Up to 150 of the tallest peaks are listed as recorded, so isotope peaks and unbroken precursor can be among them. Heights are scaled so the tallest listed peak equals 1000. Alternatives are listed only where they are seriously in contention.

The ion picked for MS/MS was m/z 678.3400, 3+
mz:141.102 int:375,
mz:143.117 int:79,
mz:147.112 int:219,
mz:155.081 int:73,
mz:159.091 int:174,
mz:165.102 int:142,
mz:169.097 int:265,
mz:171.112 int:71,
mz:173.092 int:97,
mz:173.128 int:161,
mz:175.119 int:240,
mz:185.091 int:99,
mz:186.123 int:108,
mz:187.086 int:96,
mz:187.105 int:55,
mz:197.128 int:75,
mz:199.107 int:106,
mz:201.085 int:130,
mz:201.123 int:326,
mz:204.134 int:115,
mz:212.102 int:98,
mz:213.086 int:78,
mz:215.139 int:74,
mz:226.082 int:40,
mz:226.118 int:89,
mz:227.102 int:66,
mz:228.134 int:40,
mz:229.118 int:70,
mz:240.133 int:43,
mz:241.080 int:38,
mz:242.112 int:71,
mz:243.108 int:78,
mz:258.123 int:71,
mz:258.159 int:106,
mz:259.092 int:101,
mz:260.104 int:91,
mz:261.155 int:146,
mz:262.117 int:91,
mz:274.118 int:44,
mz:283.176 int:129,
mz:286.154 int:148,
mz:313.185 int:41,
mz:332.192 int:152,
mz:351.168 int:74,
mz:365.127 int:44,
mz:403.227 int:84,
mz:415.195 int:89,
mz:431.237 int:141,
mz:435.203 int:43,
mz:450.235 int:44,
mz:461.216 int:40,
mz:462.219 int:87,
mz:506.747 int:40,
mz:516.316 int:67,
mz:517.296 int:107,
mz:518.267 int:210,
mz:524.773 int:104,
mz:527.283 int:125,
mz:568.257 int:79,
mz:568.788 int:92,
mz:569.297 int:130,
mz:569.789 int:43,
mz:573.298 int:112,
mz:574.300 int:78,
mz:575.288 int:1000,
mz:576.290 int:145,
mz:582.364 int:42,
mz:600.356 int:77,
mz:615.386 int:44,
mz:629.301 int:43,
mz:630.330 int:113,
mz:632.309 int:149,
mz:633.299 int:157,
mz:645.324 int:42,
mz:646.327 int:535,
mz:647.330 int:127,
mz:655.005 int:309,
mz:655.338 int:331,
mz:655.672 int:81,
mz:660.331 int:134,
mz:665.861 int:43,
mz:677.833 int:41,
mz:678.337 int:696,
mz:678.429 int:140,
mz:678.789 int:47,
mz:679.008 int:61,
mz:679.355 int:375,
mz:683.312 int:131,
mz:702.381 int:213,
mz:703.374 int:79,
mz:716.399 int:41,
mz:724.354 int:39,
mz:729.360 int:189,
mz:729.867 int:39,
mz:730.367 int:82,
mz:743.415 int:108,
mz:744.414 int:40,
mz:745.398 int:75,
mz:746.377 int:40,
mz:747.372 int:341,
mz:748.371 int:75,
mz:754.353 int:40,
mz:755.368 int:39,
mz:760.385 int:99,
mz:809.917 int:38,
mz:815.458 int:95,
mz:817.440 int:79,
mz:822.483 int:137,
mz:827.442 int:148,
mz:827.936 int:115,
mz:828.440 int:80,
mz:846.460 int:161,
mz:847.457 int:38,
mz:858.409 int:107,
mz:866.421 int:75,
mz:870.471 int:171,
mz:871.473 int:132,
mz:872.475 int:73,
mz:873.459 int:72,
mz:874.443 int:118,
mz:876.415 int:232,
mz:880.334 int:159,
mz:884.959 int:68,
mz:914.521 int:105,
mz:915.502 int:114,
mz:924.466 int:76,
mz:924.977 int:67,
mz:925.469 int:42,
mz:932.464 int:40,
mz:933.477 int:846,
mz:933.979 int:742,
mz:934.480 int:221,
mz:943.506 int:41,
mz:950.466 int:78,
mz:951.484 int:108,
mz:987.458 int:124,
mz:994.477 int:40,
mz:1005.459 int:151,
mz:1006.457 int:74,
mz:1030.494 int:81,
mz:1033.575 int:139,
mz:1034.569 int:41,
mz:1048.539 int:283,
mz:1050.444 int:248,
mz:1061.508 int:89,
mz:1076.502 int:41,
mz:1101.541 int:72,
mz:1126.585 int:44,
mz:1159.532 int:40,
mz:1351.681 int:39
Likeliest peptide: VWEVKDSKEDSDVLAAGGK, 90%
Modifications: none
Monoisotopic mass: 2032.0113 Da
Error: -6.5 ppm
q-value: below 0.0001
Annotation: 147.112: y1 | 159.091: Imm-W | 332.192: y4 | 286.154: b2 | 261.155: y3 | 874.443: y17^2 | 204.134: y2 | 186.123: y2-18 | 258.159: a2 | 760.385: y15^2 | 1061.508: y11 | 415.195: b3 | 403.227: y5 | 817.440: y9 | 1101.541: b9 | 516.316: y6 | 187.105: y2-17 | 615.386: y7 | 645.324: y18^3 | 932.464: y10 | 809.917: y16^2
Another precursor seems to contribute: WAGNSLAASTAEETAGSAQGR/3 at m/z 678.99, with 175.119: y1 | 258.123: b2 | 431.237: y4 | 518.267: y5 | 575.288: y6 | 629.301: b6 | 646.327: y7 | 747.372: y8 | 858.409: b9 | 876.415: y9 | 1005.459: y10 | 1030.494: b11 | 1159.532: b12

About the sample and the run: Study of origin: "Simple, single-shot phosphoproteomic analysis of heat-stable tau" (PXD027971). The study's record names Macaca mulatta and Rattus norvegicus. The study develops an antibody-free, single-shot LC-MS/MS method to profile phosphorylation across the whole heat-stable tau protein, first in young versus aged rat frontal cortex and then in rhesus macaque prefrontal cortex. Macaques of different ages, young (<18 years) and aged (>18 years), including an aged animal with known low tau phosphorylation, were analysed. Each sample was run as total lysate and after TiO2 phosphopeptide enrichment, using either DTT or TCEP reduction. Recorded for this sample: material: dorsolateral prefrontal cortex; time: 25.3 years of age; age group: aged; extract: heat-stable fraction, total lysate (unenriched). Cleavage enzyme: trypsin. Which instrument? Q Exactive.